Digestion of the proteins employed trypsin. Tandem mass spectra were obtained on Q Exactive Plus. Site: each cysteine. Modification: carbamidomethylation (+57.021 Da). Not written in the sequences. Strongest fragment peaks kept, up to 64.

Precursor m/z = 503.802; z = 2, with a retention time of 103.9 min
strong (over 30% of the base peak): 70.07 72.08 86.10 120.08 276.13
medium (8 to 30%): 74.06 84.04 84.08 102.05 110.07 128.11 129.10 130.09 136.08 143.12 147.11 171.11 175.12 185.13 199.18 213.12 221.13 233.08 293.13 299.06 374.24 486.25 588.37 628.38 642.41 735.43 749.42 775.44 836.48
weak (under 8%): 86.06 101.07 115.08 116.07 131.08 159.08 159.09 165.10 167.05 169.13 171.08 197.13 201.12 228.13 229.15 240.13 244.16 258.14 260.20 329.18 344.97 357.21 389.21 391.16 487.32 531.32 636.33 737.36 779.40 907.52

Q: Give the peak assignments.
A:
m/z 147.11: y1
m/z 260.20: y2
m/z 374.24: y3
m/z 487.32: y4
m/z 244.16: y4^2
m/z 588.37: y5
m/z 735.43: y6
m/z 836.48: y7
m/z 907.52: y8
m/z 171.11: b2
m/z 129.10: y1-H2O
m/z 130.09: y1-NH3
m/z 357.21: y3-NH3
m/z 143.12: a2
m/z 228.13: int IN
m/z 329.18: int TIN
m/z 72.08: Imm-V
m/z 74.06: Imm-T
m/z 84.08: Imm-K-NH3
m/z 86.10: Imm-L/I
m/z 120.08: Imm-F

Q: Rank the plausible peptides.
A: VATFTINIK, probability 99%

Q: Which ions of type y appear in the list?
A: y1, y2, y3, y4, y5, y6, y7 and y8.